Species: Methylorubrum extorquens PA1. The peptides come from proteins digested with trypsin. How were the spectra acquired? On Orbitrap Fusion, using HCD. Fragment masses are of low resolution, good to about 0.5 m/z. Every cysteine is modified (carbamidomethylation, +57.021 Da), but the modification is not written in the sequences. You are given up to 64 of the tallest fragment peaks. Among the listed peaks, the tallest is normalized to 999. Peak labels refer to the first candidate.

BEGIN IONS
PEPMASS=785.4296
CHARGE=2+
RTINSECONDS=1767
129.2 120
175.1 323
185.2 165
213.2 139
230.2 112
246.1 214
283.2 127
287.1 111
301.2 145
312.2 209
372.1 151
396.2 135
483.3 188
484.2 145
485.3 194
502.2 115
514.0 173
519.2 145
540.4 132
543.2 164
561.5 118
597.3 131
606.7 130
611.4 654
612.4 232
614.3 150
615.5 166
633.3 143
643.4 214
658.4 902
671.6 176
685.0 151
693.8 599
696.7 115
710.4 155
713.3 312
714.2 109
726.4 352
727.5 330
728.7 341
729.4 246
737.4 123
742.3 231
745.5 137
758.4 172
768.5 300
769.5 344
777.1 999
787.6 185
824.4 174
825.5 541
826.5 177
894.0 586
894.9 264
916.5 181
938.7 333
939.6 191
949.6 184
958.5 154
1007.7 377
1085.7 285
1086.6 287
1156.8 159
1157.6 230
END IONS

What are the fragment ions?
y1 +R at 175.1; y2 +H at 312.2; y4 +GN at 483.3; y5 +K at 611.4; y6 +D at 726.4; y7 +V at 825.5; y8 +L at 938.7; y9 +F at 1085.7; y10 +A at 1156.8; y12++ +TQ at 693.8; b2 +IA at 185.2; b5 +TQA at 485.3; b7 +FL at 745.5; b4-H2O at 396.2; b6-NH3 at 615.5; y5 13C at 612.4; y8 13C at 939.6

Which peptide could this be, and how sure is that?
IATQAFLVDKGNHR (99%)

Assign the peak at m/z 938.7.
The peak at m/z 938.7 belongs to y8, i.e. the last 8 residues (LVDKGNHR), charge 1+.

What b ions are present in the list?
b2, b5 and b7.

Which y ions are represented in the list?
y1, y2, y4, y5, y6, y7, y8, y9, y10 and y12.

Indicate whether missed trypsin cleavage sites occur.
1 skipped, after K10.